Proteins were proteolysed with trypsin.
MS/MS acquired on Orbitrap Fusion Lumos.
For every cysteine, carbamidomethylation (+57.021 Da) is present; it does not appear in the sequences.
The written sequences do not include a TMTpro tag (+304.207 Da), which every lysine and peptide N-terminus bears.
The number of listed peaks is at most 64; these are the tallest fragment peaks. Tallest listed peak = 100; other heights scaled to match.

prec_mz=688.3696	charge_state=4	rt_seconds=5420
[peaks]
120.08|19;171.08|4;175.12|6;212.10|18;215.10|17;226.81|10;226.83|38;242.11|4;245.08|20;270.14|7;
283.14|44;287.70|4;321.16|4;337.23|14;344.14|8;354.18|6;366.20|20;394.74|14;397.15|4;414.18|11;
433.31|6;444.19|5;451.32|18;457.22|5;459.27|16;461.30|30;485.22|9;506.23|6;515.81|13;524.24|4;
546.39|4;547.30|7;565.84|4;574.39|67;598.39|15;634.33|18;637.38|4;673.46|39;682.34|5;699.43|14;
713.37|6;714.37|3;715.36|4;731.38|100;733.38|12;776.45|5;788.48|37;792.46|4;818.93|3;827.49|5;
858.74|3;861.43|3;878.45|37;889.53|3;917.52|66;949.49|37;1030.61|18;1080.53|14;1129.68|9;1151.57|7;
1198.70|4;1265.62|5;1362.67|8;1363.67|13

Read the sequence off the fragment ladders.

Converting the precursor at m/z 688.3696 (4+) to neutral mass gives 2749.449 Da.

The y series goes from the C-terminus, and its starting value is water plus a proton (19.018):
y1 175.12: +156.10 = R
y? 547.30: +372.18 = a gap of unknown composition
y? 634.33: +87.03 = S
y? 731.38: +97.05 = P
y? 878.45: +147.07 = F
y? 949.49: +71.04 = A
y? 1080.53: +131.04 = M
y? 1151.57: +71.04 = A
y? 1265.62: +114.05 = N
y? 1362.67: +97.05 = P
The whole peptide (MH+) lies 1387.79 above the last y ion, matching a gap of unknown composition

Starting from a proton (1.007), the b series reads from the N-terminus:
b? 461.30: +460.29 = tentatively R, or G + V, after taking off the terminal +304.21, order unknown
b? 574.39: +113.09 = L/I
b? 673.46: +99.07 = V
b? 788.48: +115.02 = D
b? 917.52: +129.04 = E
b? 1030.61: +113.09 = L/I
b? 1129.68: +99.07 = V

Joining the ladders at b 1129.68 and y 1362.67: 259.11 = tentatively C(+57.02) + V, or M + Q, order unknown

Reading, N- to C-terminus: <460.29>LVDELV<259.11>PNAMAFPS<372.18>R (unresolved stretches are given as masses). Mass does not tell L from I, so L stands for either.

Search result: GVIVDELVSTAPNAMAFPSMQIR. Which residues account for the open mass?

- [+304.2071]-GV: calculated 460.297, observed 460.29
- STA: calculated 259.117, observed 259.11
- MQI: calculated 372.183, observed 372.18
Total: 2749.447 Da calculated, 2749.449 Da from the precursor.

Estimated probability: 99%
Labelled peaks:
175.12  y(1)+
547.30  y(4)+
634.33  y(5)+
731.38  y(6)+
366.20  y(6)++
878.45  y(7)+
949.49  y(8)+
1080.53  y(9)+
1151.57  y(10)+
1265.62  y(11)+
1362.67  y(12)+
461.30  b(2)+
574.39  b(3)+
673.46  b(4)+
788.48  b(5)+
917.52  b(6)+
1030.61  b(7)+
1129.68  b(8)+
713.37  y(6)-H2O+
714.37  y(6)-NH3+
861.43  y(7)-NH3+
1198.70  b(9)-H2O+
433.31  a(2)+
546.39  a(3)+
889.53  a(6)+
212.10  internal PN
215.10  internal VD
245.08  internal DE
270.14  internal TAP
283.14  internal APN
344.14  internal VDE
354.18  internal APNA
414.18  internal PNAM
444.19  internal PSMQ
485.22  internal PNAMA
120.08  Imm-F
1363.67  y(12)+ isotope